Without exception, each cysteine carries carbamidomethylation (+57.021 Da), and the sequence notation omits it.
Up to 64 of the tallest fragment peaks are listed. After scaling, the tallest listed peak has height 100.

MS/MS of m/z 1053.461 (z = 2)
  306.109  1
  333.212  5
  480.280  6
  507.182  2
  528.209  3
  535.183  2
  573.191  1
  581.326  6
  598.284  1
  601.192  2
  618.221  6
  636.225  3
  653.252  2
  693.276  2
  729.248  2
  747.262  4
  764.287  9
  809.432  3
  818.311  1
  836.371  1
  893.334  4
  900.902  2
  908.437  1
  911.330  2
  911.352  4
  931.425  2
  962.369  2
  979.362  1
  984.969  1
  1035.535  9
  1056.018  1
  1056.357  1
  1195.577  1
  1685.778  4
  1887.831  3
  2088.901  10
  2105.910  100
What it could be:
- SMSDNTQFCPEDLTFVSK (confident)
Intensity explained: 83%; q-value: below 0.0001; Protein: Phospholipid-transporting ATPase DNF2 (DNF2, Q12675); Residues: 777-794; Protein's organism: Saccharomyces cerevisiae; Observed mass: 2104.907 Da; Order not shown by the fragments: S1-M2, P10-E11, D12-L13, V16-K18
Assigned peaks:
  306.109  1 [b3]
  333.212  5 [y3]
  480.280  6 [y4]
  507.182  2 [a5]
  528.209  3 [unknown]
  535.183  2 [b5]
  573.191  1 [unknown]
  581.326  6 [y5]
  598.284  1 [y10^2]
  601.192  2 [unknown]
  618.221  6 [b6-H2O]
  636.225  3 [b6]
  653.252  2 [unknown]
  693.276  2 [unknown]
  729.248  2 [unknown]
  747.262  4 [b7-NH3]
  764.287  9 [b7]
  809.432  3 [y7]
  818.311  1 [unknown]
  836.371  1 [unknown]
  893.334  4 [b8-H2O]
  900.902  2 [y15^2]
  908.437  1 [unknown]
  911.330  2 [unknown]
  911.352  4 [b8]
  931.425  2 [unknown]
  962.369  2 [unknown]
  979.362  1 [unknown]
  984.969  1 [unknown]
  1035.535  9 [y9]
  1056.018  1 [unknown]
  1056.357  1 [unknown]
  1195.577  1 [unknown]
  1685.778  4 [y14]
  1887.831  3 [y16]
  2088.901  10 [unknown]
  2105.910  100 [p]

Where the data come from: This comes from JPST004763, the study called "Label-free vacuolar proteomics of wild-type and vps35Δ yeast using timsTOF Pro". Sample organism: Saccharomyces cerevisiae. Digested with trypsin. Data were collected on timsTOF Pro.